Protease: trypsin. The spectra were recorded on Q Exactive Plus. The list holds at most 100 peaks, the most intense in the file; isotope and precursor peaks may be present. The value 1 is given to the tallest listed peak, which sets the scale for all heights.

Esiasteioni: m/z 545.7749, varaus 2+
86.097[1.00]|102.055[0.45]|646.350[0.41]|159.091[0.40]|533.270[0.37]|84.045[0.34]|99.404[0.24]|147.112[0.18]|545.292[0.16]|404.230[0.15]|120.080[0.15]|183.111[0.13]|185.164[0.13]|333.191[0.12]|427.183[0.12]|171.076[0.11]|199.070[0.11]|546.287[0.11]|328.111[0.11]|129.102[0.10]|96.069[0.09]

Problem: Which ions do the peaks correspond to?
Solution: 147.11 = y1; 333.19 = y2; 404.23 = y3; 533.27 = y4; 646.35 = y5; 129.10 = y1-H2O; 199.07 = b2-H2O; 328.11 = b3-H2O; 427.18 = b4-H2O; 102.06 = a1; 84.05 = E-H2O immonium; 86.10 = L/I immonium; 159.09 = W immonium

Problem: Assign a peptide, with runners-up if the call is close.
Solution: ESEVLEAWK [99%]

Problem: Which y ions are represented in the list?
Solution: y1, y2, y3, y4 and y5.

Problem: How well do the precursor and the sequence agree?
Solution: The error is +0.9 ppm relative to the theoretical m/z of 545.7744.

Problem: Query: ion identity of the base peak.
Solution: The peak at m/z 86.097 is the ion L/I immonium, which here means the immonium ion of leucine or isoleucine.

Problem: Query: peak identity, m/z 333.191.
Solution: The ion observed at m/z 333.191 is y2. It represents the last 2 residues (WK), charge 1+.